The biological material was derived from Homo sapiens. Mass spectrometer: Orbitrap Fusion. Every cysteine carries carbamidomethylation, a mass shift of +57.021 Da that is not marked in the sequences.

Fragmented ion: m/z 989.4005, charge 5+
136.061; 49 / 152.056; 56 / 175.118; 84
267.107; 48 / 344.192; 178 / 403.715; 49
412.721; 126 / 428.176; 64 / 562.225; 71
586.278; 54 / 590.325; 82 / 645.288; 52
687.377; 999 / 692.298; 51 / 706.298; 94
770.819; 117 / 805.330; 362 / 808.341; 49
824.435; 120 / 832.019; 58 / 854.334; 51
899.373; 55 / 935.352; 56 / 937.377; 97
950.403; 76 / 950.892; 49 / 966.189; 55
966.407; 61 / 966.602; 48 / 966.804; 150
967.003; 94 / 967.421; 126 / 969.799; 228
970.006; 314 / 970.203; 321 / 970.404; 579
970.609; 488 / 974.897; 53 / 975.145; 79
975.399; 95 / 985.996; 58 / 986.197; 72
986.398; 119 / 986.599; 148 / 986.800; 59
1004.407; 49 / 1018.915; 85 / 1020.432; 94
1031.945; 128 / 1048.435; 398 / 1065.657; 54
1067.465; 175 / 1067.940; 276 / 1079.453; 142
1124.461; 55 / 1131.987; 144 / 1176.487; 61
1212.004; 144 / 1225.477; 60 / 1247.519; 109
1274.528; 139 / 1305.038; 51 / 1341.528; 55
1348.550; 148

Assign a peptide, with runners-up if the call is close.
SEDADRCTLPEHES[+79.9663]PSQDISDACEAESTERCEMSEHPSQTVR
Assignment confidence: 0.90
Not ruled out: SEDADRCTLPEHESPS[+79.9663]QDISDACEAESTERCEMSEHPSQTVR, 0.05
Localization is not certain.

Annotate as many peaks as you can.
y6: 687.377
prec-H3PO4^5 3rd isotope: 970.404
b9: 1048.435
b14-H3PO4^2: 805.330
prec-H3PO4^5 2nd isotope: 970.203
prec-H3PO4^5 isotope: 970.006
prec-H3PO4^5: 969.799
y6^2: 344.192
y18^2: 1067.465
prec-NH3^5 3rd isotope: 986.599
y23^2: 1348.550
y19^2: 1131.987
y20^2: 1212.004
y28^3: 1079.453
b11: 1274.528
y17^2: 1031.945
y7^2: 412.721
y16^2: 967.421
y7: 824.435
prec-NH3^5 2nd isotope: 986.398
b13^2: 770.819
y21^2: 1247.519
y25^3: 975.399
b12^2: 706.298
a9: 1020.432
b18-H3PO4^2: 1018.915
y1: 175.118
y5: 590.325
prec-NH3^5 isotope: 986.197
int. PSQD: 428.176
b21-H3PO4^2: 1176.487
b21^2: 1225.477
prec-NH3^5: 985.996
y21^3: 832.019
b8: 935.352
y23^3: 899.373
y10^2: 586.278
y16^3: 645.288
y22^2: 1305.038
y20^3: 808.341
y7-H2O^2: 403.715
int. EH: 267.107

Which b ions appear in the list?
b8, b9, b11, b12, b13 and b21.

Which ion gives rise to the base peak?
The ion observed at m/z 687.377 is y6. It represents the last 6 residues (PSQTVR), charge 1+.